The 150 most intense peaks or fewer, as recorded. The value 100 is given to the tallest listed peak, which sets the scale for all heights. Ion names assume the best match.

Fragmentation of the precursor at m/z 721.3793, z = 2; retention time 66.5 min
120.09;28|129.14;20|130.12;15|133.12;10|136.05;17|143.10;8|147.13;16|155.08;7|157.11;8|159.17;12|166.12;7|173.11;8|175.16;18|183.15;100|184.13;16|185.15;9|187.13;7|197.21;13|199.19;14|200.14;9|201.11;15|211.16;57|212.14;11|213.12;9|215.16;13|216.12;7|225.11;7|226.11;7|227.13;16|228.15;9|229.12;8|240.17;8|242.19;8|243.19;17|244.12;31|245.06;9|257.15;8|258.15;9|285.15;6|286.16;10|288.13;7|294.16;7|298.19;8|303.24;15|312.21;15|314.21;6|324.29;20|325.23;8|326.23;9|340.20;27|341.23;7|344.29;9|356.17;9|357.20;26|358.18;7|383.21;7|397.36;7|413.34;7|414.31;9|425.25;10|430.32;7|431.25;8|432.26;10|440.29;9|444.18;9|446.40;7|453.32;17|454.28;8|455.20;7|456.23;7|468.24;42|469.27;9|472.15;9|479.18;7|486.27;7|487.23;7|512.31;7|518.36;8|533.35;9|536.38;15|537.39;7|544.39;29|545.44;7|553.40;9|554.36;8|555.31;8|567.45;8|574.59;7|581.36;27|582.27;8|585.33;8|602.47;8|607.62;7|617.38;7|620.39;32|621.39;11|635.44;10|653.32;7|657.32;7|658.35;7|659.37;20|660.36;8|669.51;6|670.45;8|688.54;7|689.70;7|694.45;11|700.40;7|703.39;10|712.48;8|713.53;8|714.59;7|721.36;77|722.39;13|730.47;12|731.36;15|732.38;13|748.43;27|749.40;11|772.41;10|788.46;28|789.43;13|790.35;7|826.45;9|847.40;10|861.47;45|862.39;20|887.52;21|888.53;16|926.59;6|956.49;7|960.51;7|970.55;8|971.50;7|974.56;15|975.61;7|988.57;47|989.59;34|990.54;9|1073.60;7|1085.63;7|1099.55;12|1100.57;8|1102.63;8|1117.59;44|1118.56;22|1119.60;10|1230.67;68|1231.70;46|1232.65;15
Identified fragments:
129.14  y1-18
147.13  y1
197.21  a2
225.11  b2
303.24  y3
312.21  a3
340.20  b3
414.31  y4-18
431.25  y8^2
432.26  y4
440.29  a4
468.24  b4
469.27  b4 iso1
533.35  y5
553.40  a5
581.36  b5
582.27  b5 iso1
620.39  y6
621.39  y6 iso1
694.45  b6
712.48  p-18^2
731.36  y7-17
748.43  y7
749.40  y7 iso1
861.47  y8
862.39  y8 iso1
956.49  y9-18
974.56  y9
975.61  y9 iso1
1085.63  y10-17
1102.63  y10
Peptide: (pyro)-QIDQLLQSTEGVK, high
PTMs: cyclisation to pyroglutamate on the N-terminus | Formula: C62H104N16O23 | Bonds covered: 10 of 12 | Source protein: Serine protease K12H4.7 (A0A913XFG2) | Protein positions: 232-244 | Order not fixed by the main ion series: Q1-I2, G11-V12

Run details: Species: Exaiptasia diaphana. Proteolysis: trypsin. Spectra were recorded on Orbitrap Fusion Lumos using HCD fragmentation. Expect fragment mass errors of up to 0.5 m/z.